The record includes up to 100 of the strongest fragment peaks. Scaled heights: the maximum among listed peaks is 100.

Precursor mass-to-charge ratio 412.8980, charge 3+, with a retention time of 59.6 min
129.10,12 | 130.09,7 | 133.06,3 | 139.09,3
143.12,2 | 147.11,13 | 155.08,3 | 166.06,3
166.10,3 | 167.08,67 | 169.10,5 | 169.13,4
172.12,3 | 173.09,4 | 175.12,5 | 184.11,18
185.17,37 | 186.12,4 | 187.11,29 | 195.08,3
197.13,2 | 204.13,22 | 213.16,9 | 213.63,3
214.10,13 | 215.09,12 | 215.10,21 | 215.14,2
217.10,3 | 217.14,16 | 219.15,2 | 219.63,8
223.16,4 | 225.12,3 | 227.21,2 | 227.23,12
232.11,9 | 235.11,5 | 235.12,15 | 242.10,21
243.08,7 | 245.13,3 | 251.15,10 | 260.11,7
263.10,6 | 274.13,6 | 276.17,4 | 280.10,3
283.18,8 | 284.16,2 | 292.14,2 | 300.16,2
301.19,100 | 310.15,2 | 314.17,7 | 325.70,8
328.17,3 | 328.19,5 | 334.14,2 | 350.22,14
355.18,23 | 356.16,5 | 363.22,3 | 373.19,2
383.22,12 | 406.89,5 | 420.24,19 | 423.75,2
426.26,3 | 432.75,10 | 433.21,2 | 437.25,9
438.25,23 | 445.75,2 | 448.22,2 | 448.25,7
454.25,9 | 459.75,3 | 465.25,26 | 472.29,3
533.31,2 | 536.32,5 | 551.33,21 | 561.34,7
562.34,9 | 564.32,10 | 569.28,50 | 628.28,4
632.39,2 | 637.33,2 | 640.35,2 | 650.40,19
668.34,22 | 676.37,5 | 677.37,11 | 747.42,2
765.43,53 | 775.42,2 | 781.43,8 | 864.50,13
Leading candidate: QMIVDVLHPGK, almost certain, 99%
Modifications: none
Chemical formula: C55H93N15O15S
Precursor error: +2.1 ppm
Share of listed intensity explained: 71%
Cleavages seen: 9 of 10
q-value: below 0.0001
Measured neutral mass: 1235.672 Da
Residues the ladder does not order: Q1-M2
Peak identities: 129.10 is y1-H2O, 130.09 is y1-NH3, 147.11 is y1, 155.08 is internal PG, 185.17 is internal IV-CO, 186.12 is y2-H2O, 187.11 is y2-NH3, 204.13 is y2, 213.16 is internal IV, 215.10 is internal VD, 217.14 is internal MI-CO, 219.63 is y4++, 223.16 is internal LH-CO, 232.11 is a2, 235.12 is internal HP, 242.10 is b2-H2O, 243.08 is b2-NH3, 245.13 is internal MI, 251.15 is internal LH, 260.11 is b2, 276.17 is y5++, 283.18 is y3-H2O, 284.16 is y3-NH3, 292.14 is internal HPG, 301.19 is y3, 314.17 is internal VDV, 325.70 is y6++, 328.19 is internal IVD, 350.22 is internal VLH, 355.18 is b3-H2O, 356.16 is b3-NH3, 373.19 is b3, 383.22 is y7++, 406.89 is prec-H2O+++, 420.24 is y4-H2O, 423.75 is y8-H2O++, 432.75 is y8++, 438.25 is y4, 454.25 is b4-H2O, 459.75 is b8-H2O++, 465.25 is internal DVLH, 551.33 is y5, 569.28 is b5-H2O, 650.40 is y6, 668.34 is b6-H2O, 747.42 is y7-H2O, 765.43 is y7, 781.43 is b7-H2O, 864.50 is y8

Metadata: The sample was obtained from Danio rerio. Enzyme used for proteolysis: trypsin. Fragmentation type: HCD.